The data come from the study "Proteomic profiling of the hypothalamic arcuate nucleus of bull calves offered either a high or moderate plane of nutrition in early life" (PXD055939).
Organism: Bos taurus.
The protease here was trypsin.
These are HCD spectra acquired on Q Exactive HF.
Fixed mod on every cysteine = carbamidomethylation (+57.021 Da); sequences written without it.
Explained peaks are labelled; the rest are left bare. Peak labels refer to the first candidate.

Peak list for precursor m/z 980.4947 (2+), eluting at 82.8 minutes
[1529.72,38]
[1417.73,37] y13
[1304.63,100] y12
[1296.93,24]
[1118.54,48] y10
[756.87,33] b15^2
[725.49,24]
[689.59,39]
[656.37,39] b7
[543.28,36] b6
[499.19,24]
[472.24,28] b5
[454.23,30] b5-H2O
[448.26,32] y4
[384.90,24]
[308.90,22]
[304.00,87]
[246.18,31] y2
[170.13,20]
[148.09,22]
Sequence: ASLEAAIADAEQRGEMAVK, probability 0.90
PTMs: none; Monoisotopic mass: 1958.9731 Da; Precursor mass error: +0.9 ppm; Matched intensity: 56%; Backbone bonds with an ion: 6 of 18; Residues whose order the peaks leave open: A1-A5, A8-D9, A10-E15, M16-A17, V18-K19